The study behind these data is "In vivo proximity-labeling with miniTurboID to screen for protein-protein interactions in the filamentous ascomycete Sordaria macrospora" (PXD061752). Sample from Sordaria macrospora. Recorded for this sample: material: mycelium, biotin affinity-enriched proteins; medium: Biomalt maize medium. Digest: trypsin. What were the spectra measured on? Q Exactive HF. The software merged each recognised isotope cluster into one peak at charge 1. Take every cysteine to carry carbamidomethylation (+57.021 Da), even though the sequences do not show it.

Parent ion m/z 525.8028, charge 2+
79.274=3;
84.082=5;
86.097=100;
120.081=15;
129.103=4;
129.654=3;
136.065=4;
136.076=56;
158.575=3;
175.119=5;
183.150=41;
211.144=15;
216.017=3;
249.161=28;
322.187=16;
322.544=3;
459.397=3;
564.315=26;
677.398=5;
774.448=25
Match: IYPILEFR
Probability correct: 99%
Molecular formula: C52H79N11O12; Matched intensity: 91%; Backbone bonds with an ion: 5 of 7; Source protein: Uncharacterized protein (SMACR_07220, A0A8S8ZTA7); Protein positions: 409-416; Species: Sordaria macrospora
Peak assignments:
ion	m/z
y1	175.119
y2	322.187
y4	564.315
y5	677.398
y6	774.448
a2	249.161
int PI-CO	183.150
int PI	211.144
L/I immonium	86.097
F immonium	120.081
Y immonium	136.076